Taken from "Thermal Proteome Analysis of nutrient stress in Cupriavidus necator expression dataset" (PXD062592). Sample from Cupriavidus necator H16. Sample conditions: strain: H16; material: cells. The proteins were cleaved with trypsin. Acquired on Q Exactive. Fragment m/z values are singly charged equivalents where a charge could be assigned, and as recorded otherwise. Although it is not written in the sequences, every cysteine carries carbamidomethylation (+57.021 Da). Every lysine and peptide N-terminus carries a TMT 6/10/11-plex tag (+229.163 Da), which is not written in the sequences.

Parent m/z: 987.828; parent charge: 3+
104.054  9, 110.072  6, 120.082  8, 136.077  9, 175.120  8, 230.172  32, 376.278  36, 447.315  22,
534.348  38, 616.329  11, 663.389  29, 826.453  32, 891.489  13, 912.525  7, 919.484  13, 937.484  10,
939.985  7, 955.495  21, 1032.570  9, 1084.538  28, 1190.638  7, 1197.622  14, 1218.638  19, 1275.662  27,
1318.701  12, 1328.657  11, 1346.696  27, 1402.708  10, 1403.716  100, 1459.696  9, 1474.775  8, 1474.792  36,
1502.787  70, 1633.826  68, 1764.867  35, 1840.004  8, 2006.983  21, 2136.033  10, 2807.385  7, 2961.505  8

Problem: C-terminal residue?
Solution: K, that is, lysine.

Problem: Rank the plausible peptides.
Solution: {"DRDGFVLGEGAGVMMLEEYESAK": "99%"}

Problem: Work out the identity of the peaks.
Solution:
mz,ion
104.054,imm. M
120.082,imm. F
136.077,imm. Y
230.172,whole tag
376.278,y1+
447.315,y2+
534.348,y3+
616.329,b3+
663.389,y4+
826.453,y5+
891.489,a6+
919.484,b6+
937.484,y6-H2O+
955.495,y6+
1032.570,b7+
1084.538,y7+
1190.638,a9+
1197.622,y8+
1218.638,b9+
1275.662,b10+
1318.701,a11+
1328.657,y9+
1346.696,b11+
1403.716,b12+
1459.696,y10+
1474.792,a13+
1502.787,b13+
1633.826,b14+
1764.867,b15+
2006.983,b17+
2136.033,b18+

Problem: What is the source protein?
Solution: 3-oxoacyl-[acyl-carrier-protein] synthase 2 (fabF, Q0K8M3), residues 226 to 248.

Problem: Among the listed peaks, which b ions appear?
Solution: b3, b6, b7, b9, b10, b11, b12, b13, b14, b15, b17 and b18.

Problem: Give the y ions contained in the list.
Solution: y1, y2, y3, y4, y5, y6, y7, y8, y9 and y10.

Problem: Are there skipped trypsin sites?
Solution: Missed sites: 1, after R2.